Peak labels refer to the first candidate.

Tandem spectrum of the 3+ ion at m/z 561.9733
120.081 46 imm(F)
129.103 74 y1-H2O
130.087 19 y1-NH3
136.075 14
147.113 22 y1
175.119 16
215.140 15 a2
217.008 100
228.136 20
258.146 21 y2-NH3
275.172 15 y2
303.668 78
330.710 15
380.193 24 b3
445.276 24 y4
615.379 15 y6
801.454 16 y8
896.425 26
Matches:
  LEHIDKFADGIAVQK (prob. 90%)
Modified residues: none
Chemical formula: C76H122N20O23
Calculated monoisotopic mass: 1682.8992 Da
Bond coverage: 6 of 14
Protein: L-threonine dehydratase (ilvA, A0AAX1K1M0)
Position in protein: 228-242
Measured neutral mass: 1682.898 Da

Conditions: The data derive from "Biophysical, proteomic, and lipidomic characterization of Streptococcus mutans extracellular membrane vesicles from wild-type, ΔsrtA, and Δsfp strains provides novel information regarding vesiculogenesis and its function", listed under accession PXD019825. The sample was prepared from Streptococcus mutans serotype C. Enzymatic digestion was performed using trypsin. The mass spectrometer used for acquisition was Q Exactive HF.